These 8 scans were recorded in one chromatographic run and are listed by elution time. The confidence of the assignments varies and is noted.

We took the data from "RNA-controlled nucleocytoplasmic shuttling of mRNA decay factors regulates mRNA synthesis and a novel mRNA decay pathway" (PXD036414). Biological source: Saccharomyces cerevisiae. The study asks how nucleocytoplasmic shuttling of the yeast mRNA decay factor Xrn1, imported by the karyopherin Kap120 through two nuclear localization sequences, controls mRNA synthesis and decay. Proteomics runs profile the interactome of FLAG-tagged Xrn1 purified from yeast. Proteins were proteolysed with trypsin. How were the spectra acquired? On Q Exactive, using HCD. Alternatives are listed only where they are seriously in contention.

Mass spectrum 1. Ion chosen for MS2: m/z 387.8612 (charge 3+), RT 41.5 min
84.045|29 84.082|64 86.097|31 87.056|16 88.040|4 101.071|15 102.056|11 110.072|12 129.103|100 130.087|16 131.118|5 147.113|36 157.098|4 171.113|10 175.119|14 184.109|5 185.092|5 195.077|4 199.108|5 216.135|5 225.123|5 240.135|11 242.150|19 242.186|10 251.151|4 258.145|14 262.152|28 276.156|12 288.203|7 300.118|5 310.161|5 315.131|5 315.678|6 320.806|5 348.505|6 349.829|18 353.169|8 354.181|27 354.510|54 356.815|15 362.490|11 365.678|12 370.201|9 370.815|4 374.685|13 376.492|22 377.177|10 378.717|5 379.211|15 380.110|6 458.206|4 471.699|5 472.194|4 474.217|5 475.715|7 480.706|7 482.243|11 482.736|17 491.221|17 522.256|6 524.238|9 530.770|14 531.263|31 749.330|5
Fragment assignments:
m/z 84.05: imm. E-H2O
m/z 84.08: imm. K-NH3
m/z 101.07: imm. Q
m/z 102.06: imm. E
m/z 129.10: y1-H2O
m/z 130.09: y1-NH3
m/z 147.11: y1
m/z 171.11: a2
m/z 199.11: b2
m/z 258.15: a3
m/z 276.16: y2
m/z 354.18: y9+++
m/z 474.22: y4-H2O
m/z 482.24: y8++
m/z 522.26: y9-NH3++
m/z 530.77: y9++
Candidate: TPSKQQSEEK (uncertain)

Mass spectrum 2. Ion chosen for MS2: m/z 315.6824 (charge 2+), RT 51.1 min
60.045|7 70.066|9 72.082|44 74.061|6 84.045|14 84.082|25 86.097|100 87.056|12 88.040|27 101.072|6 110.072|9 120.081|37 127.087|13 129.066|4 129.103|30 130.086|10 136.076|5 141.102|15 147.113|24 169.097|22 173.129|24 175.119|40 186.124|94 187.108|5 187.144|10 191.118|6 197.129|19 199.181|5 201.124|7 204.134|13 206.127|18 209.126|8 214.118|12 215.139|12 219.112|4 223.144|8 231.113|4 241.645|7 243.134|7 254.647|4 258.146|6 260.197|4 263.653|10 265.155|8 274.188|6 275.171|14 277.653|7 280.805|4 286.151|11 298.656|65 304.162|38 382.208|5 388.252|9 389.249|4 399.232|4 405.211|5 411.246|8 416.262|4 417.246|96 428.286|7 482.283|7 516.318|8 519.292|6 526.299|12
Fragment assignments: no ion series assigned
Candidate: not identified

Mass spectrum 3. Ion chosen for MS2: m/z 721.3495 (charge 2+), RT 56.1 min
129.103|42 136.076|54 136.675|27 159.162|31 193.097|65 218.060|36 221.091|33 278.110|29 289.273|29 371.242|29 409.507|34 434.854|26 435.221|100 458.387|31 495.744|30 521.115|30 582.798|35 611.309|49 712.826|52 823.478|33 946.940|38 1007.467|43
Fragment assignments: no ion series assigned
Candidate: unknown

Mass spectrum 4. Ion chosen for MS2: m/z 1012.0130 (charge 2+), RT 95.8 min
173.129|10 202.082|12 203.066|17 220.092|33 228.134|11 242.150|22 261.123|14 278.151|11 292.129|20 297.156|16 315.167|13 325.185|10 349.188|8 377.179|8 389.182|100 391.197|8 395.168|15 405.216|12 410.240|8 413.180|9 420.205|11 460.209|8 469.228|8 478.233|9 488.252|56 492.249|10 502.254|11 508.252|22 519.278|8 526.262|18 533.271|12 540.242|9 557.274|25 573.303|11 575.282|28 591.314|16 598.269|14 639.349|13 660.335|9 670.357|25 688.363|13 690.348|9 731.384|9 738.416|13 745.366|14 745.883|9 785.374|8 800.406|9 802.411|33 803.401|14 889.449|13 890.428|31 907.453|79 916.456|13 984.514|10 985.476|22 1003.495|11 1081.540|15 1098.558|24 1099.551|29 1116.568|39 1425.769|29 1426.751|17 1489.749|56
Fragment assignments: no ion series assigned
Candidate: no peptide assigned

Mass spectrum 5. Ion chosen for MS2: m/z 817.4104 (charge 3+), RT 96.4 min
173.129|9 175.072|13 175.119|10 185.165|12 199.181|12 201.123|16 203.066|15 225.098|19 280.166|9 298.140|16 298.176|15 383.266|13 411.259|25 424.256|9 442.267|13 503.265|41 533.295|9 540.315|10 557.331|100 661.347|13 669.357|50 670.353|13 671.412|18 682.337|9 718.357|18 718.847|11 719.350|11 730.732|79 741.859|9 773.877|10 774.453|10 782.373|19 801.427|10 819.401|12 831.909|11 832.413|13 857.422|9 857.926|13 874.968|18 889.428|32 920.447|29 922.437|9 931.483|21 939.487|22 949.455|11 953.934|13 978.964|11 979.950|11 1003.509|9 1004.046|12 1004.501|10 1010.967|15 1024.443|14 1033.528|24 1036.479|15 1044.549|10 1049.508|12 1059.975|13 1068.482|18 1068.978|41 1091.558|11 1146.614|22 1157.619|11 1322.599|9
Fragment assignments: no ion series assigned
Candidate: unidentified

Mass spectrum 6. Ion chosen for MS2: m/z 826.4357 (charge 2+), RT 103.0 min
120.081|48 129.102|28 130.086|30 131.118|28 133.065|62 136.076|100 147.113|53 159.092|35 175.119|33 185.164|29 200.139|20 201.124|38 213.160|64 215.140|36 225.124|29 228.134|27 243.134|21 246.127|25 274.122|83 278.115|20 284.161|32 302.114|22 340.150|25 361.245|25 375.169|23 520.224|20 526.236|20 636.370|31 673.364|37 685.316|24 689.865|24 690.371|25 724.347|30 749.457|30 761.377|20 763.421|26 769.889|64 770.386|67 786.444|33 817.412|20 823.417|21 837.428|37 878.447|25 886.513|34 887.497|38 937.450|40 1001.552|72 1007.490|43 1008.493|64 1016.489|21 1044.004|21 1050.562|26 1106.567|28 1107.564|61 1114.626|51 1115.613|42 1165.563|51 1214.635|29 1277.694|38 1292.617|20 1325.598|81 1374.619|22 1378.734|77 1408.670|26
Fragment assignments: no ion series assigned
Candidate: no confident match

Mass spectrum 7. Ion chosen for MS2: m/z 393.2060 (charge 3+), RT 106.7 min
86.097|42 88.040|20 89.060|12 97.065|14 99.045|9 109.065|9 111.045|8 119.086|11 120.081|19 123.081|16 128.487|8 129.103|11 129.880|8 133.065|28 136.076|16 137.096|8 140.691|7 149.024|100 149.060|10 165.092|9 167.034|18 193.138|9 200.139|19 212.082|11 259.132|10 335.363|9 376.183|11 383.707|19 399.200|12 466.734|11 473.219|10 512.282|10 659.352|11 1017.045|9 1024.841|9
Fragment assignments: no ion series assigned
Candidate: no peptide assigned

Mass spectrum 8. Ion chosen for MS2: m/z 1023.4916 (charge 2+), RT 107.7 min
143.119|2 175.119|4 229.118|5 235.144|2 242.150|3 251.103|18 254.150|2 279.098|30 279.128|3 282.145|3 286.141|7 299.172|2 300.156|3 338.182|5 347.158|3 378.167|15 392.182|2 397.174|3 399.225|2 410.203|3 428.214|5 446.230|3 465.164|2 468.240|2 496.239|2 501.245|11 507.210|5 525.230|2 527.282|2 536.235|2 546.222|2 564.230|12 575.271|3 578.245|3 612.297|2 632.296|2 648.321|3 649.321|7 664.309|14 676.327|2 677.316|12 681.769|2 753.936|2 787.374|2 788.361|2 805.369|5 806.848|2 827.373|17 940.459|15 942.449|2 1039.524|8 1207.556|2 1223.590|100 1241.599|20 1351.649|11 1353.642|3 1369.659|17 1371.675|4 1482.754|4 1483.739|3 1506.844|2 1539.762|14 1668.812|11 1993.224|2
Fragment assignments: no ion series assigned
Candidate: no peptide assigned